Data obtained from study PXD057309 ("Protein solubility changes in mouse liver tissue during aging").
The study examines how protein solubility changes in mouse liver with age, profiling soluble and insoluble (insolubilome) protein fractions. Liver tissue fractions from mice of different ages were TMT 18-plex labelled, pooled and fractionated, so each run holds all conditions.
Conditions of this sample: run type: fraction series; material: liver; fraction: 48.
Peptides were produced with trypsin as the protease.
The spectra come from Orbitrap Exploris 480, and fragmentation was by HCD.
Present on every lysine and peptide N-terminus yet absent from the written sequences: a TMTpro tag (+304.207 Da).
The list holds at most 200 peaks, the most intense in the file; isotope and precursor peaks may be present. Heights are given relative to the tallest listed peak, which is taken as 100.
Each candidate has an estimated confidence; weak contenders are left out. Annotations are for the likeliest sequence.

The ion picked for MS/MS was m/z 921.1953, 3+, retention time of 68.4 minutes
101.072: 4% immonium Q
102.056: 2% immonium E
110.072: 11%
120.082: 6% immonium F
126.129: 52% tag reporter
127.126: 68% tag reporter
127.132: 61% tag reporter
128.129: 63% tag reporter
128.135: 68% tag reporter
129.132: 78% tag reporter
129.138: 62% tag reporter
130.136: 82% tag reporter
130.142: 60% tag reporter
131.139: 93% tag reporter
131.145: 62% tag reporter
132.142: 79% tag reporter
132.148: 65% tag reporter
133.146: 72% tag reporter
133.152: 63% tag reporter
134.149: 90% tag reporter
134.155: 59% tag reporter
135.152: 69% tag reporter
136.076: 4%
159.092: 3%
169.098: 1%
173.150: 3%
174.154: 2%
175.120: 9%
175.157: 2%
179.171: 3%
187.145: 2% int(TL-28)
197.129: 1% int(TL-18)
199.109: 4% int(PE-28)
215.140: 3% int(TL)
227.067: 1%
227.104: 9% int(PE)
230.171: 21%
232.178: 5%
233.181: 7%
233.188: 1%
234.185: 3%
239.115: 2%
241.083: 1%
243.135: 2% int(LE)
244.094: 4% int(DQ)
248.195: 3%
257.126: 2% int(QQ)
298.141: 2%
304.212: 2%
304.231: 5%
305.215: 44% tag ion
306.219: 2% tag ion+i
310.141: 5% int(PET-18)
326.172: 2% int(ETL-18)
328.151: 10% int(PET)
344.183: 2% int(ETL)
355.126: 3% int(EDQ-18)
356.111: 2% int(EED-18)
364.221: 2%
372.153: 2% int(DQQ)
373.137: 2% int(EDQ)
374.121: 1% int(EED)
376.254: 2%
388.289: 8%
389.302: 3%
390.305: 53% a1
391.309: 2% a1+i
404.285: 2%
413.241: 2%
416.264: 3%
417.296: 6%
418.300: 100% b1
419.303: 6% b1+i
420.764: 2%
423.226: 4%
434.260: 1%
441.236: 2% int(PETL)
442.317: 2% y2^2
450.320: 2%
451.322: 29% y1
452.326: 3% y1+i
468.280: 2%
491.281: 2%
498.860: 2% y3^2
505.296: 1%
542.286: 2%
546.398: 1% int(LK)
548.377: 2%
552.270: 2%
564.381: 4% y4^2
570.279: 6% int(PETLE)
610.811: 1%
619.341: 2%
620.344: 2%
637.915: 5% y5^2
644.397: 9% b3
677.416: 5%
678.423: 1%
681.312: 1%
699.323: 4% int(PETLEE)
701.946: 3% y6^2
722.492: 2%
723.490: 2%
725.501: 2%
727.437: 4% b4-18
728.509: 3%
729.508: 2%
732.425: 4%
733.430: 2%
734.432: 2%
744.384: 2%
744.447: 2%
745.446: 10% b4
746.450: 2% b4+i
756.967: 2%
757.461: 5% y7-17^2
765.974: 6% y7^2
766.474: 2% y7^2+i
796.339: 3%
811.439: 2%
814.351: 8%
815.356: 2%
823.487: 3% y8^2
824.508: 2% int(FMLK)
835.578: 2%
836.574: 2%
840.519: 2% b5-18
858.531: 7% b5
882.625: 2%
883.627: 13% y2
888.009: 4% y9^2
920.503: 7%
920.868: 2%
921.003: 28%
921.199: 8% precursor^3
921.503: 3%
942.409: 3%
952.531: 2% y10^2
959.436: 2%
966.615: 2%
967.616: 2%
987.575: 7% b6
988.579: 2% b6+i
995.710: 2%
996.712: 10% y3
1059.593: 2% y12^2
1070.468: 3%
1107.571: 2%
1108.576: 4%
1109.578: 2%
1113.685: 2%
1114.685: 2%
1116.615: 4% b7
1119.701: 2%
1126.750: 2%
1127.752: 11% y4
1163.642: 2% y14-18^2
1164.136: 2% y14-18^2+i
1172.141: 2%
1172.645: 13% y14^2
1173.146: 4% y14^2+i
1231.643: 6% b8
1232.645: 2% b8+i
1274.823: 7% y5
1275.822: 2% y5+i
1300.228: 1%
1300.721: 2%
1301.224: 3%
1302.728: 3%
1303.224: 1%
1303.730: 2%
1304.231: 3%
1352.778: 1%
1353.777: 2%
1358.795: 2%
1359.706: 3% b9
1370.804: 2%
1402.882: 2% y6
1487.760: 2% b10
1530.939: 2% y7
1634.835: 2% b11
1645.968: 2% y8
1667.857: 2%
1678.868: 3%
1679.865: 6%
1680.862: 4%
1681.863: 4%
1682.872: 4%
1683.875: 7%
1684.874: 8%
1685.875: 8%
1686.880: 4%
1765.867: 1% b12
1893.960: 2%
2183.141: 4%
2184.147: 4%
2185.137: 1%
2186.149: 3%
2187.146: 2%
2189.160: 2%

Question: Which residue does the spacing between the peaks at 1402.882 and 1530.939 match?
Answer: The two peaks differ by 128.057; this matches glutamine (Q), residue mass 128.059.

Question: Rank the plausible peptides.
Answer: IPETLEEDQQFMLKK - 99%